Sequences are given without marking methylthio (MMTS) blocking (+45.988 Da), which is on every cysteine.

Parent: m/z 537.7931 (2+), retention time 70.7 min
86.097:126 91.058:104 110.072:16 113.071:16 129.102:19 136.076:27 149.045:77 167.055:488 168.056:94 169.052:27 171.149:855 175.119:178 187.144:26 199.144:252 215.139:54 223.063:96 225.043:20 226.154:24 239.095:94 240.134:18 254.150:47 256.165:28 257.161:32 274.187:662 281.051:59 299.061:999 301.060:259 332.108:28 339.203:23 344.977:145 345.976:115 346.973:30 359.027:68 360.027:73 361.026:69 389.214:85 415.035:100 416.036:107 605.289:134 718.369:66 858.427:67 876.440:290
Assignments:
ion	m/z
y1 +R	175.119
y2 +V	274.187
y3 +D	389.214
y5 +TD	605.289
y6 +I	718.369
y8 +GT	876.440
b2 +VV	199.144
b3 +G	256.165
y2-NH3	257.161
y8-H2O	858.427
b4-H2O	339.203
a2	171.149
TI-CO internal	187.144
TI internal	215.139
TDD internal	332.108
L/I immonium	86.097
Peptide matches:
1) VVGTITDDVR, high, 99%
Monoisotopic mass: 1073.5717 Da
Mass error: -0.0 ppm
Intensity explained: 48%
Cleavages seen: 7 of 9
Source protein: Large ribosomal subunit protein eL18 (RPL18, Q07020)
Protein's organism: Homo sapiens
Precursor neutral mass: 1073.572 Da
Peptide ends: one end was not made by the enzyme

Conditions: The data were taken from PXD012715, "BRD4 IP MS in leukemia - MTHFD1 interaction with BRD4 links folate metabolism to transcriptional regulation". Organism of origin: Homo sapiens. Sample conditions: material: nuclear extract of leukemia cells; treatment: anti-BRD4 pull-down; extract: BRD4 immunopurification, on-bead digest. The peptides come from proteins digested with trypsin. Fragmentation was carried out by HCD, with Q Exactive as the instrument.